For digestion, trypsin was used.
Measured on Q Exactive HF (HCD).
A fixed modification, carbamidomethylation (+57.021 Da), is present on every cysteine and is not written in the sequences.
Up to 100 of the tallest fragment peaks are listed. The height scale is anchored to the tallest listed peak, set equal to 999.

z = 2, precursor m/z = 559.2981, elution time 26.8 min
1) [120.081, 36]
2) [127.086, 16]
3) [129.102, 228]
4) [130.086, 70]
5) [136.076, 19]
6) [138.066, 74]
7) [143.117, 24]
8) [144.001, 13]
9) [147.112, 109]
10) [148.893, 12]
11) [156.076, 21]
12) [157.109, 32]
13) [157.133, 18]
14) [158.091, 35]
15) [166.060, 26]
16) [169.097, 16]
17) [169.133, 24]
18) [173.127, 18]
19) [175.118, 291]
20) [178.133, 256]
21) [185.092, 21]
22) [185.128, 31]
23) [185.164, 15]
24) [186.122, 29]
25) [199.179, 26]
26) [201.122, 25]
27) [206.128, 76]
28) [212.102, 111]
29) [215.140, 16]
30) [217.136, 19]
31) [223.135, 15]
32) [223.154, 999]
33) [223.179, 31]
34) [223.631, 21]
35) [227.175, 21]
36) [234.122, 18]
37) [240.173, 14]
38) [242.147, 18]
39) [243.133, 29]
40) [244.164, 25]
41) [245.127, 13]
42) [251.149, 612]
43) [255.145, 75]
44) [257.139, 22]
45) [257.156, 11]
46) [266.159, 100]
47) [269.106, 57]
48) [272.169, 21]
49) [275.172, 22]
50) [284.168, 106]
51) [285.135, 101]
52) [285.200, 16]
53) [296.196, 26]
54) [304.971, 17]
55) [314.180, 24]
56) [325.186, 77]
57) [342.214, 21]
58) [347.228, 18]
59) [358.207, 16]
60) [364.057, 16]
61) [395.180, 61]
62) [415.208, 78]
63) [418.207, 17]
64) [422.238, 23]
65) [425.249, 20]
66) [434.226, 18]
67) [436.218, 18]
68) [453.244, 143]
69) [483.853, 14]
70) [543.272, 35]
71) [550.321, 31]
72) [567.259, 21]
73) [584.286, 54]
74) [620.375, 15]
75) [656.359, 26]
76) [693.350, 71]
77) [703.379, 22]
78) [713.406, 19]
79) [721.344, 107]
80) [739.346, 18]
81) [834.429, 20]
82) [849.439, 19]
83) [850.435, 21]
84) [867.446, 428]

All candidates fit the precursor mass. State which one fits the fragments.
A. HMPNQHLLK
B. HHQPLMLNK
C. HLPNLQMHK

Answer: C
Matched fragment ions of the b and y series: 3 for A, 3 for B and 10 for C.

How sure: 0.99
Peak labels: 147.112 is y1, 284.168 is y2, 415.208 is y3, 543.272 is y4, 656.359 is y5, 867.446 is y7, 434.226 is y7²⁺, 251.149 is b2, 703.379 is b6, 834.429 is b7, 129.102 is y1-H2O, 130.086 is y1-NH3, 266.159 is y2-H2O, 850.435 is y7-NH3, 223.154 is a2, 212.102 is internal PN, 242.147 is internal LQ, 269.106 is internal MH, 325.186 is internal LPN, 453.244 is internal PNLQ, 584.286 is internal PNLQM, 721.344 is internal PNLQMH